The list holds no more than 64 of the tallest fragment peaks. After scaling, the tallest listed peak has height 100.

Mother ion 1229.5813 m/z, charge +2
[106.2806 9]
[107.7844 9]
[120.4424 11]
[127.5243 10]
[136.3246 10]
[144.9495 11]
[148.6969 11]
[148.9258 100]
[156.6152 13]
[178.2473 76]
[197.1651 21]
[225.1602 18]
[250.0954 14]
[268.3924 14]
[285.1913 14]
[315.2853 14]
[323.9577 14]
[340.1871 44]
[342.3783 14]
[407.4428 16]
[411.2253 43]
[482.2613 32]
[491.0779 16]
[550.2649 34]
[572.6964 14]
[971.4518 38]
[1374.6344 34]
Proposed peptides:
#1 [Delta:H(2)C(2)]-VVDAAM[Oxidation]DNLISVDNYFVC[Carbamidomethyl]SVGK (confidence 40%)
Peak annotations:
[106.2806 9] unknown
[107.7844 9] unknown
[120.4424 11] unknown
[127.5243 10] unknown
[136.3246 10] unknown
[144.9495 11] unknown
[148.6969 11] unknown
[148.9258 100] unknown
[156.6152 13] unknown
[178.2473 76] unknown
[197.1651 21] a2
[225.1602 18] b2
[250.0954 14] unknown
[268.3924 14] unknown
[285.1913 14] y3-18
[315.2853 14] unknown
[323.9577 14] unknown
[340.1871 44] b3
[342.3783 14] unknown
[407.4428 16] unknown
[411.2253 43] b4
[482.2613 32] b5
[491.0779 16] unknown
[550.2649 34] y5
[572.6964 14] unknown
[971.4518 38] b9
[1374.6344 34] y12

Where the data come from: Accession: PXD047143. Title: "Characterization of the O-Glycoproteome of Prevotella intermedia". Source species: Prevotella intermedia ATCC 25611 = DSM 20706. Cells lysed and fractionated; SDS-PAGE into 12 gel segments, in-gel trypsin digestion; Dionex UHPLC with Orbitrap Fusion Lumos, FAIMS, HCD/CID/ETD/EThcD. Conditions of this sample: strain: ATCC 25611. The digest was prepared with trypsin. Data acquired on Orbitrap Fusion Lumos.